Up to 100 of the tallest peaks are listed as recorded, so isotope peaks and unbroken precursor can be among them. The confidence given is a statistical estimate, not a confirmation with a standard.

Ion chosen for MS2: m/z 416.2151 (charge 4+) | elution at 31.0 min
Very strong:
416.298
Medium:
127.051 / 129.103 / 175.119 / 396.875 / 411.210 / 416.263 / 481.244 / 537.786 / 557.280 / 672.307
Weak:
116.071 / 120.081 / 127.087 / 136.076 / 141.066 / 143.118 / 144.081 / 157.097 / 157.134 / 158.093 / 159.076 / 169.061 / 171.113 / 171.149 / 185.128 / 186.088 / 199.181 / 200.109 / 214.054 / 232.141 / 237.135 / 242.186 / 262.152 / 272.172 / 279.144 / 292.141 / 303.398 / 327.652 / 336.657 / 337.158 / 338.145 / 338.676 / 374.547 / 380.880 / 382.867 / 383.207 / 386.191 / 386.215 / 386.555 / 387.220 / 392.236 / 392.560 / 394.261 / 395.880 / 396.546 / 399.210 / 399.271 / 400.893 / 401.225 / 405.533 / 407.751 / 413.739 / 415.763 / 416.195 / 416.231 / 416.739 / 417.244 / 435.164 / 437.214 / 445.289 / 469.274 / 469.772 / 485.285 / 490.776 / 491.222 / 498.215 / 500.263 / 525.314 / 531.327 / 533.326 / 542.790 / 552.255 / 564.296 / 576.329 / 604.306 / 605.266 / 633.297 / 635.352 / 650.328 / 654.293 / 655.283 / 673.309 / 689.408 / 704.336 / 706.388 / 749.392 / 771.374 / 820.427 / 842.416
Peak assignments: y1 +R (175.119); y2 +S (262.152); y3 +H (399.210); y3(2+) (200.109); y4 +T (500.263); y5 +G (557.280); y5(2+) (279.144); y6 +D (672.307); y6(2+) (336.657); y7 +V (771.374); y7(2+) (386.191); y8 +A (842.416); b2 +AN (186.088); b8 (820.427); y6-18 (654.293); y6-17 (655.283); y6-18(2+) (327.652); b2-17 (169.061); b6-17 (605.266); b7-17 (704.336); a2 (158.093); int(AEH) (338.145); int(AEHV) (437.214); y6(2+)+i (337.158); y6+i (673.309)
Rank 1: ANAEHVVVAVDGTHSR, probability 0.99
Molecular formula: C69H112N24O24
Bond coverage: 9 of 15
Neutral mass: 1660.831 Da
Stretches of unproven order: A1-N2, A3-V8

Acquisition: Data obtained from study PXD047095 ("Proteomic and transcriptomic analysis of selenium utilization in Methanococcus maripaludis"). The material is from Methanococcus maripaludis. Cell pellets lysed in urea/thiourea, reduced with DTT, alkylated with iodoacetamide, trypsin digested, ZipTip C18 desalted; nanoLC on Acclaim PepMap C18 with label-free DDA on a Q Exactive HF via NanoMate. Sample conditions: strain: JJ (DSM 2067); genome: CP026606; material: cells; medium: McSe medium. Enzyme: trypsin. Fragmentation = HCD.